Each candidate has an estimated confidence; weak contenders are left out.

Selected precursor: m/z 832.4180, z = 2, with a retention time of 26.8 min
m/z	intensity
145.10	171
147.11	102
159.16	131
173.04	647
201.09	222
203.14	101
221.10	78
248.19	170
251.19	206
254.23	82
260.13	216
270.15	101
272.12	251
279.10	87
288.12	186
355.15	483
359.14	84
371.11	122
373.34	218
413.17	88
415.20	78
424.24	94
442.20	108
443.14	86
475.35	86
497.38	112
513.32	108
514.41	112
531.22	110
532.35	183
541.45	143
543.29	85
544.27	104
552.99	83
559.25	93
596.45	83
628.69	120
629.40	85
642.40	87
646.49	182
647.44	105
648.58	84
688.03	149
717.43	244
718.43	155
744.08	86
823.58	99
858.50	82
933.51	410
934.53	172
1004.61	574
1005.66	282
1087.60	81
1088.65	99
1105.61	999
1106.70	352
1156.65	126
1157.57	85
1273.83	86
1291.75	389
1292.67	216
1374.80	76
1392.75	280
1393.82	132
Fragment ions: 147.11: y1, 248.19: y2, 475.35: y4, 532.35: y5, 717.43: y7, 933.51: y9, 1004.61: y10, 1105.61: y11, 1291.75: y12, 1392.75: y13, 173.04: b2, 272.12: b3, 373.34: b4, 559.25: b5, 629.40: y6-17, 1087.60: y11-18, 1374.80: y13-18, 254.23: b3-18, 355.15: b4-18, 642.40: b6-18, 145.10: a2, 646.49: y6 or y12^2+, 823.58: prec-18^2+, 159.16: Imm-W, 934.53: y9 M+1, 1005.66: y10 M+1, 1106.70: y11 M+1, 1292.67: y12 M+1, 1393.82: y13 M+1
Plausible peptides:
  TAVTWTATDANGNITK 99%
Mods: none | Molecular formula: C71H114N20O26 | Monoisotopic mass: 1662.8213 Da | Mass error: +0.1 ppm | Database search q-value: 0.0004 | Species: Ruminiclostridium cellulolyticum | Neutral mass: 1662.821 Da | Residues the ladder does not order: T1-A2, T8-D9, A10-N11, N13-I14

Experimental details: Sample details: organism: Ruminiclostridium cellulolyticum + Desulfovibrio vulgaris + Methanospirillum hungatei + Methanosaeta concilii; strain: H10 + Hildenborough + JF-1 + GP6; material: cells (quad-culture cell pellet); medium: modified VM medium with 10 g/L cellulose. Proteolytic enzyme: trypsin. Run on LTQ Orbitrap Elite, fragmented with HCD. Fragment tolerance: 0.5 m/z.